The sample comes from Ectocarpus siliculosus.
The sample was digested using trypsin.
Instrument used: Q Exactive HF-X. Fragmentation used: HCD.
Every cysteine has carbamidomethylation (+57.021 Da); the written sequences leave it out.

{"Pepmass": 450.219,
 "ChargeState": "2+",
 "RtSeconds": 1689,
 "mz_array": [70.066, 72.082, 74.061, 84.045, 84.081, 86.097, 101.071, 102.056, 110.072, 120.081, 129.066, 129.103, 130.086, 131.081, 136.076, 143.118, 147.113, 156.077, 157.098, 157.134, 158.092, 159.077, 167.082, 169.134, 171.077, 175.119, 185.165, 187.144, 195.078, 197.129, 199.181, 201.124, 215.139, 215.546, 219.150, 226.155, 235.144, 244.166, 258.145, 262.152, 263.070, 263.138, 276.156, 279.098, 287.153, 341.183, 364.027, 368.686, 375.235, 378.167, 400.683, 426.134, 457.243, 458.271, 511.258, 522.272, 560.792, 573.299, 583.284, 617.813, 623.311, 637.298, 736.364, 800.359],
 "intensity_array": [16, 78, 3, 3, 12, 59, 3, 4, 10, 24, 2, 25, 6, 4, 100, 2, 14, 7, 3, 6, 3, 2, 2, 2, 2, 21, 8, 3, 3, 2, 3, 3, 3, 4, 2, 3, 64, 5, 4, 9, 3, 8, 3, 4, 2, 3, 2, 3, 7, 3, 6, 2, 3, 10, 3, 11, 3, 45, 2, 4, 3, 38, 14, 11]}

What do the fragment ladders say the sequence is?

Neutral mass 898.423 Da (precursor m/z 450.219, 2+).

y series | from C-terminus | start H2O + H+ (19.018):
y1 175.119: +156.101 = R
y2 262.152: +87.033 = S
y3 375.235: +113.083 = L/I
y4 522.272: +147.037 = M(+15.99)
y5 637.298: +115.026 = D
y6 800.359: +163.061 = Y
From the last y ion to the intact peptide (MH+): 99.07 = V

We read the b series from the N-terminus, starting from a proton (1.007):
b2 263.138: +262.131 = perhaps V + Y (order unknown)
b3 378.167: +115.029 = D

Sequence matched: VYDM[+15.9949]ISR (theoretical mass 898.422 Da). The steps do not tell L from I, so the letters chosen there are not shown by the ladders.

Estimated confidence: secure, 99%
Marked peaks: y1 175.119; y2 262.152; y3 375.235; y4 522.272; y5 637.298; y6 800.359; y6^2 400.683; b2 263.138; b3 378.167; y1-17 158.092; y4-64 458.271; y5-64 573.299; y6-64 736.364; y6-64^2 368.686; a2 235.144; internal IS 201.124; internal DM[+15.9949] 263.070; internal YD 279.098; internal YDM[+15.9949] 426.134; imm(V) 72.082; imm(L/I) 86.097; imm(Y) 136.076